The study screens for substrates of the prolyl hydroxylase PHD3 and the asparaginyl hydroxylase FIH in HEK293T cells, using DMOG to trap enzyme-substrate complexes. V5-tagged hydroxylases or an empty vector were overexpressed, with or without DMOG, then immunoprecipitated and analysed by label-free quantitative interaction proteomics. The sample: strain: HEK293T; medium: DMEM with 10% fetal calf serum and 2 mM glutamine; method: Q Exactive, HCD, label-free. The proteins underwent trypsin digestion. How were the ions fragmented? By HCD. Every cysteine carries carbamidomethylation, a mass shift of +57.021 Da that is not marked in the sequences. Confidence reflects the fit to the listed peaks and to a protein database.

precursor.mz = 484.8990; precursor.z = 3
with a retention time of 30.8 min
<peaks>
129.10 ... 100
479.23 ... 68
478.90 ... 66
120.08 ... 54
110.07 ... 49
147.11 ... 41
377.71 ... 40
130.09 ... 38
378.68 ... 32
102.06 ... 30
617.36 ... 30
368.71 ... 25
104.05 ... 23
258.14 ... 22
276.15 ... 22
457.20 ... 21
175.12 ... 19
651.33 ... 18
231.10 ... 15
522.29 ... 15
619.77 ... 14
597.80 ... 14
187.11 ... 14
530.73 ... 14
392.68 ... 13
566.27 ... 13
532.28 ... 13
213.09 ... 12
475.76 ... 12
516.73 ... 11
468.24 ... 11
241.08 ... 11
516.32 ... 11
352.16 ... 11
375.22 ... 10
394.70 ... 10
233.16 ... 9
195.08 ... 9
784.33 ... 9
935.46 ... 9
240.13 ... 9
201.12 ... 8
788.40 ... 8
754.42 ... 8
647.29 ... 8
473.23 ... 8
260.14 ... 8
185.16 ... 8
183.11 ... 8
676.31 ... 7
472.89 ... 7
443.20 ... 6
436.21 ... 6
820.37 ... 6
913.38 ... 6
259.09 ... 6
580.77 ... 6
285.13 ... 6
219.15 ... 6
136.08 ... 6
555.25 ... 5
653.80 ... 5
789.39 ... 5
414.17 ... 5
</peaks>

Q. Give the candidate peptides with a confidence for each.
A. EEMKFHEFVEK 0.99

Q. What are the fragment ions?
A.
147.11	y1
276.15	y2
375.22	y3
522.29	y4
651.33	y5
788.40	y6
394.70	y6²⁺
935.46	y7
468.24	y7²⁺
532.28	y8²⁺
597.80	y9²⁺
259.09	b2
129.10	y1-H2O
130.09	y1-NH3
258.14	y2-H2O
241.08	b2-H2O
647.29	b5-H2O
392.68	b6-H2O²⁺
913.38	b7-H2O
457.20	b7-H2O²⁺
530.73	b8-H2O²⁺
102.06	a1
231.10	a2
478.90	prec-H2O³⁺
479.23	prec-NH3³⁺
260.14	internal MK
285.13	internal FH
104.05	imm(M)
110.07	imm(H)
120.08	imm(F)

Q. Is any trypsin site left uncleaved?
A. Yes: after K4 (1 in all).

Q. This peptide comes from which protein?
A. Hypoxia-inducible factor 1-alpha inhibitor (HIF1AN, Q9NWT6), residues 121 to 131.